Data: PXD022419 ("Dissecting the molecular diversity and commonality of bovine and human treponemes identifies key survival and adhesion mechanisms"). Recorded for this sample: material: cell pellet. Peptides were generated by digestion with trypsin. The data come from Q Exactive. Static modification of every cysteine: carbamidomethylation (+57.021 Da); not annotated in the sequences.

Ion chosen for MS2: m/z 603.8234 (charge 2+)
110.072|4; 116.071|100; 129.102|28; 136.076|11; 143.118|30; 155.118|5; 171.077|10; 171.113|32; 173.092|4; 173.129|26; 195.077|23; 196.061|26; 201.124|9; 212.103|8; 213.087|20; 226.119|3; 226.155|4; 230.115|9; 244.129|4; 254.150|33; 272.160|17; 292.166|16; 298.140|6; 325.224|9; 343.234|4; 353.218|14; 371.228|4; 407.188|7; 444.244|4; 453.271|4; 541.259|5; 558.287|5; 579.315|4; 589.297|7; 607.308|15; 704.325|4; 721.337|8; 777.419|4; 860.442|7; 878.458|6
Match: VATVYKDTVNP (prob. 99%)
PTMs: none | Calculated monoisotopic mass: 1205.6292 Da | Precursor mass error: +2.5 ppm | Explained intensity: 67% | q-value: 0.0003 | Neutral mass: 1205.632 Da | Residues the ladder does not order: V1-A2, Y5-D7
Peak assignments:
110.072|4 (?); 116.071|100 (y1); 129.102|28 (?); 136.076|11 (immonium Y); 143.118|30 (a2); 155.118|5 (?); 171.077|10 (?); 171.113|32 (b2); 173.092|4 (internal-AT); 173.129|26 (internal-TV-28); 195.077|23 (?); 196.061|26 (?); 201.124|9 (internal-TV); 212.103|8 (y2-18); 213.087|20 (y2-17); 226.119|3 (?); 226.155|4 (?); 230.115|9 (y2); 244.129|4 (internal-KD); 254.150|33 (b3-18); 272.160|17 (b3); 292.166|16 (internal-YK); 298.140|6 (?); 325.224|9 (?); 343.234|4 (a4); 353.218|14 (b4-18); 371.228|4 (b4); 407.188|7 (?); 444.244|4 (internal-KDTV); 453.271|4 (?); 541.259|5 (?); 558.287|5 (?); 579.315|4 (?); 589.297|7 (?); 607.308|15 (?); 704.325|4 (?); 721.337|8 (?); 777.419|4 (b7); 860.442|7 (b8-18); 878.458|6 (b8)